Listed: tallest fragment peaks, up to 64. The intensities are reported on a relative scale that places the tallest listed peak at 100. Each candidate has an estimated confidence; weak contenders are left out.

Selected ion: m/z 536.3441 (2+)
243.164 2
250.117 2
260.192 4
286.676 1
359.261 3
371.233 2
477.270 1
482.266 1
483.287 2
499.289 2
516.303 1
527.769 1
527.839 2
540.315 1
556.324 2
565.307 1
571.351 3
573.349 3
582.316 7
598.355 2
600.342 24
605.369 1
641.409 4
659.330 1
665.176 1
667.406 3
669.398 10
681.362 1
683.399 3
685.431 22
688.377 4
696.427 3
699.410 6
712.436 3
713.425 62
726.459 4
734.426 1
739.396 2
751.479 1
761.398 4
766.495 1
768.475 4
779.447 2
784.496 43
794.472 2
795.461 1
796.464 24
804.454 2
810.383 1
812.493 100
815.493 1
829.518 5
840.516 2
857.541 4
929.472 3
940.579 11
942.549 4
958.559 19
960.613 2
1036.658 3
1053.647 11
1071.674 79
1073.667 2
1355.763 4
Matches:
* TIRQTIVKL - 99%
Modifications: none
Elemental formula: C48H90N14O13
Mass error: -7.0 ppm
Species: Homo sapiens
Observed mass: 1070.674 Da
Order not shown by the fragments: T1-I2
Peak annotations:
| m/z | ion |
|---|---|
| 260.192 | y2 |
| 359.261 | y3 |
| 857.541 | y7 |
| 371.233 | b3 |
| 499.289 | b4 |
| 600.342 | b5 |
| 713.425 | b6 |
| 812.493 | b7 |
| 940.579 | b8 |
| 243.164 | y2-NH3 |
| 840.516 | y7-NH3 |
| 482.266 | b4-NH3 |
| 582.316 | b5-H2O |
| 794.472 | b7-H2O |
| 795.461 | b7-NH3 |
| 685.431 | a6 |
| 784.496 | a7 |
| 527.839 | p-NH3++ |
| 1071.674 | p |

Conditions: Source species: Homo sapiens. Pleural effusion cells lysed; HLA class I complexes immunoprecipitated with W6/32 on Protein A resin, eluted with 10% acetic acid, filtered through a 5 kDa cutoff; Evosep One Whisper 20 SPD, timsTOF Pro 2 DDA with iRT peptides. Conditions of this sample: material: pleural effusion cells; clinical group: epithelioid malignant pleural mesothelioma; extract: HLA class I peptides (W6/32 immunoprecipitation). Proteolytic digestion was not part of the sample preparation. Source instrument: Bruker Daltonics timsTOF series.